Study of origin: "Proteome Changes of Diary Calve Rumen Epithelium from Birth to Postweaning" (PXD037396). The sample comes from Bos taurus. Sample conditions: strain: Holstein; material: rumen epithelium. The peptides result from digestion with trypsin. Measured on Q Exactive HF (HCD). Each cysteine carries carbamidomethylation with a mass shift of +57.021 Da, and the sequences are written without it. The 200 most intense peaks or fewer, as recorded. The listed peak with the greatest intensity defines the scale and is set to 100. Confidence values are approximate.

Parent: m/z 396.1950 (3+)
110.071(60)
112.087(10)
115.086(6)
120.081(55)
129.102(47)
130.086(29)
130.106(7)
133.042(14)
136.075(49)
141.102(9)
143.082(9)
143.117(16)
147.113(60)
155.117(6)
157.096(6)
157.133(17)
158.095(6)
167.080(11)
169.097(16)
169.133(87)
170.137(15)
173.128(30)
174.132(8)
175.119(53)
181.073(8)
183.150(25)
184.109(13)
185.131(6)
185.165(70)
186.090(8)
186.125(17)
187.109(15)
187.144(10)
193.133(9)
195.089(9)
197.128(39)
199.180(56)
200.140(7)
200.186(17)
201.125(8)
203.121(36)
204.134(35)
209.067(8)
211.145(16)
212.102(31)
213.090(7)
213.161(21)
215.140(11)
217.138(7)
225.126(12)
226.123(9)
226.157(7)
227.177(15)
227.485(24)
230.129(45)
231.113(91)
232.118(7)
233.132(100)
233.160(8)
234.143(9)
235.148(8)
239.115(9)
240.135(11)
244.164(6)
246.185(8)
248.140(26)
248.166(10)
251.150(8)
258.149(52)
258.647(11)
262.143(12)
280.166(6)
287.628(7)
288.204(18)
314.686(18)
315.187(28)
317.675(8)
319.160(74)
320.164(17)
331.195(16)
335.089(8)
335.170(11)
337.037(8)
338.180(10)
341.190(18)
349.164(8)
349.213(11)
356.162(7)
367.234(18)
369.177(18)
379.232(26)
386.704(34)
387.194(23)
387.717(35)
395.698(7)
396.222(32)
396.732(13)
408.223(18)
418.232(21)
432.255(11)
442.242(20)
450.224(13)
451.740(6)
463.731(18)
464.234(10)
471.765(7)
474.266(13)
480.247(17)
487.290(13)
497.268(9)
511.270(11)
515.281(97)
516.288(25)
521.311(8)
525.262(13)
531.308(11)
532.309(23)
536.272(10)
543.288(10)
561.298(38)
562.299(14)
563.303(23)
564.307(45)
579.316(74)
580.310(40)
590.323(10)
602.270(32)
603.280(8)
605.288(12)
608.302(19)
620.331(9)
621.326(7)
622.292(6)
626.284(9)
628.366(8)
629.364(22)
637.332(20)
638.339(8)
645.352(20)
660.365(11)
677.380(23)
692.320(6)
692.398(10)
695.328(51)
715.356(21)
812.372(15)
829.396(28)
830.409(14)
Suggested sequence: M(ox)IPNLCTHGK, 0.99
Formula: C49H83N15O15S2
Calculated monoisotopic mass: 1185.5634 Da
Precursor error: -0.2 ppm
Explained intensity: 20%
Bonds covered: 8 of 9
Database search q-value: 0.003
Source protein: Fibrillin-1 (FBN1, P98133)
Protein's organism: Bos taurus
Neutral mass: 1185.563 Da
Order not fixed by the main ion series: M1-I2
Labelled peaks: immonium H 110.071 | y1-H2O 129.102 | y1-NH3 130.086 | y1-H2O isotope 130.106 | immonium C(cam) 133.042 | y1 147.113 | y2-H2O 186.125 | y2-NH3 187.109 | b2-CH4SO 197.128 | y2 204.134 | a2 233.132 | y3 341.190 | b4-CH4SO 408.223 | y4 442.242 | y8++ 463.731 | y8++ isotope 464.234 | y9-H2O++ 511.270 | b5-CH4SO 521.311 | y5 602.270 | y6 715.356 | y7-NH3 812.372 | y7 829.396